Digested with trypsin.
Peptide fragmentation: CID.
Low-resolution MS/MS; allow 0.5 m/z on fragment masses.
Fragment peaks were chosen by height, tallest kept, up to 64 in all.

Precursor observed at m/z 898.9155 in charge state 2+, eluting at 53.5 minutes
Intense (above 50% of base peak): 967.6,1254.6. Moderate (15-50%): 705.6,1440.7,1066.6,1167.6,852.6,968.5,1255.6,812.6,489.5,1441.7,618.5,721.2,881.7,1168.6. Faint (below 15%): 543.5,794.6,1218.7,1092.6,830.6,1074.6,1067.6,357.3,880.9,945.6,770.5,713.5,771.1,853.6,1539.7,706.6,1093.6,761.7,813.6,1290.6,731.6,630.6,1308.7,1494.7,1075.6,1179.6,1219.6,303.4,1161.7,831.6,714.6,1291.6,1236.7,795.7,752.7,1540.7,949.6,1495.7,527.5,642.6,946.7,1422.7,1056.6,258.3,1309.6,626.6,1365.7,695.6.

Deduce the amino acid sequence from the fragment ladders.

Converting the precursor at m/z 898.9155 (2+) to neutral mass gives 1795.816 Da.

We read the y series from the C-terminus, starting from water plus a proton (19.018):
y2 303.4: +284.4 = a gap (could be F + H, or H + M(+15.99), or K/Q + R, in either order)
y? 489.5: +186.1 = a gap (could be W, or A + D, or E + G, or S + V, in either order)
y? 618.5: +129.0 = E
y? 705.6: +87.1 = S
y? 852.6: +147.0 = F
y? 967.6: +115.0 = D
y? 1066.6: +99.0 = V
y? 1167.6: +101.0 = T
y? 1254.6: +87.0 = S
y? 1440.7: +186.1 = W
y? 1539.7: +99.0 = V
Delta mass, final y ion to intact peptide (MH+): 257.1 = a gap (could be A + W, or C(+57.02) + P, or E + K/Q, or R + T, in either order)

b series (read from the N-terminus; start 1.007, a proton):
b2 258.3: +257.3 = a gap (could be A + W, or C(+57.02) + P, or E + K/Q, or R + T, in either order)
b3 357.3: +99.0 = V
b4 543.5: +186.2 = W
b5 630.6: +87.1 = S
b6 731.6: +101.0 = T
b7 830.6: +99.0 = V
b8 945.6: +115.0 = D
b9 1092.6: +147.0 = F
b10 1179.6: +87.0 = S
b11 1308.7: +129.1 = E
b12 1365.7: +57.0 = G
b13 1494.7: +129.0 = E
Final b -> MH+ less water: 284.1 = a gap (could be F + H, or H + M(+15.99), or K/Q + R, in either order)

From these steps alone: <257.3>VWSTVDFSEGE<284.4>.

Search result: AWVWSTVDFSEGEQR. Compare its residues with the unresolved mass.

257.3 = AW (calculated 257.116)
284.4 = QR (calculated 284.160)
Calculated mass 1795.817 Da; observed 1795.816 Da.

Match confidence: confident
Assignments: 303.4 (y2), 489.5 (y4), 618.5 (y5), 705.6 (y6), 852.6 (y7), 967.6 (y8), 1066.6 (y9), 1167.6 (y10), 1254.6 (y11), 1440.7 (y12), 721.2 (y12(2+)), 1539.7 (y13), 770.5 (y13(2+)), 258.3 (b2), 357.3 (b3), 543.5 (b4), 630.6 (b5), 731.6 (b6), 830.6 (b7), 945.6 (b8), 1092.6 (b9), 1179.6 (b10), 1308.7 (b11), 1365.7 (b12), 1494.7 (b13), 949.6 (y8-H2O), 1236.7 (y11-H2O), 1422.7 (y12-H2O), 713.5 (b6-H2O), 812.6 (b7-H2O), 1074.6 (b9-H2O), 1161.7 (b10-H2O), 1290.6 (b11-H2O), 706.6 (y6 iso1), 813.6 (b7-H2O iso1), 831.6 (b7 iso1), 853.6 (y7 iso1), 946.7 (b8 iso1), 968.5 (y8 iso1), 1067.6 (y9 iso1), 1075.6 (b9-H2O iso1), 1093.6 (b9 iso1), 1168.6 (y10 iso1), 1255.6 (y11 iso1), 1291.6 (b11-H2O iso1), 1309.6 (b11 iso1), 1441.7 (y12 iso1), 1495.7 (b13 iso1), 1540.7 (y13 iso1)